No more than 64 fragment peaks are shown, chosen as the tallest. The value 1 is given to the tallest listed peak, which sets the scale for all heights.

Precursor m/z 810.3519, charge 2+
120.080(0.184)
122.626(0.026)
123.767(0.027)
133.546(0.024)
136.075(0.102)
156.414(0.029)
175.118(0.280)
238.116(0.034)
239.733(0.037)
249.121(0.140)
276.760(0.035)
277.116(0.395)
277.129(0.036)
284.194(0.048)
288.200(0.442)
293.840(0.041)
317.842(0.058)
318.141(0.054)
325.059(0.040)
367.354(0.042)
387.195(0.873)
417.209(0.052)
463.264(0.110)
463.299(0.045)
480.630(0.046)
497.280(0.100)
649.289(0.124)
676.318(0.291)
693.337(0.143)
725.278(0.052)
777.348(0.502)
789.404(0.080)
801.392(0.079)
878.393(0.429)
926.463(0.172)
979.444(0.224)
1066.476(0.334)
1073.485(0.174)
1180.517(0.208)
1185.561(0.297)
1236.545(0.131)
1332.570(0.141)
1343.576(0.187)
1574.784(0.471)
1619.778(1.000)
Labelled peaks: 175.118 y1 +R; 387.195 y3 +PD; 649.289 y5 +FD; 777.348 y7 +GA; 878.393 y8 +T; 979.444 y9 +T; 1066.476 y10 +S; 1180.517 y11 +N; 1343.576 y12 +Y; 277.116 b2 +FE; 725.278 b6-NH3; 249.121 a2; 120.080 immonium F; 136.075 immonium Y
Likeliest peptide: FEYNSTTGAFDPDR (high)
Mods: none; Elemental formula: C71H98N18O26; Precursor mass error: -0.4 ppm; Cleavages seen: 9 of 13; Precursor neutral mass: 1618.689 Da

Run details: The sample is from Arabidopsis thaliana. Conditions of this sample: strain: Col-0; extract: anti-YFP co-immunoprecipitate. The peptides come from proteins digested with trypsin. Source instrument: Q Exactive. Where isotope peaks gave a fragment's charge, it was converted to its singly charged m/z.